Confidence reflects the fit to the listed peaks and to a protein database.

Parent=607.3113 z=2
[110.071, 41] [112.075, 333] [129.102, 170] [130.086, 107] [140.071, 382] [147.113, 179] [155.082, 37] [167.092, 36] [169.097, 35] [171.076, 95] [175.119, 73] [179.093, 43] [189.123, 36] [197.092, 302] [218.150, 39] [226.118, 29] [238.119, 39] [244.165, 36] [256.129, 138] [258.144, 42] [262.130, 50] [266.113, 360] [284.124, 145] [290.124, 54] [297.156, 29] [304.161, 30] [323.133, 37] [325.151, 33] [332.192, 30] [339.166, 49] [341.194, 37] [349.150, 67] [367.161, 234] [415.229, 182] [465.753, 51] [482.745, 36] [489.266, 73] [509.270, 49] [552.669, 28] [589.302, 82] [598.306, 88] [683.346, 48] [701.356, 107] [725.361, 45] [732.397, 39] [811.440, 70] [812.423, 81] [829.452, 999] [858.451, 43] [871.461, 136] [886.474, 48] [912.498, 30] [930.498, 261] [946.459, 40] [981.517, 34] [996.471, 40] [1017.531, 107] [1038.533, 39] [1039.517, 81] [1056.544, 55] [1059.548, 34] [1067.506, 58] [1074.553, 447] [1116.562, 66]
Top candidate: [Acetyl]-PGSTPSRPSSAK
ID confidence: very strong
Also possible: n/a
Modifications: acetylation on the N-terminus
Elemental formula: C50H84N16O19
Calculated mass: 1212.6099 Da
Precursor mass error: -1.5 ppm
Explained intensity: 76%
Organism: Homo sapiens
Peak labels:
ion	m/z
y8	829.452
y11	1074.553
b1	140.071
b3-H2O	266.113
a1	112.075
b2	197.092
y9	930.498
b4-H2O	367.161
y8^2	415.229
y1	147.113
y1-H2O	129.102
b3	284.124
a3	256.129
y10	1017.531
y1-NH3	130.086
parent-H2O^2	598.306
y8-NH3	812.423
a11	1039.517
y5	489.266
y8-H2O	811.440
b11	1067.506
y11-H2O	1056.544
y9^2	465.753
y10^2	509.270
b7	725.361
b10	996.471
y7	732.397
y2	218.150
internal PSR	341.194
a2	169.097

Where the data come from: Sample: Homo sapiens. Recorded for this sample: clinical group: histologically normal; time: adult; material: platelets; extract: SDS-PAGE gel protein fractionation; method: gel fractionation, LTQ Orbitrap Elite; fraction: 15. Proteolysis was carried out with trypsin. MS/MS fragmentation: HCD.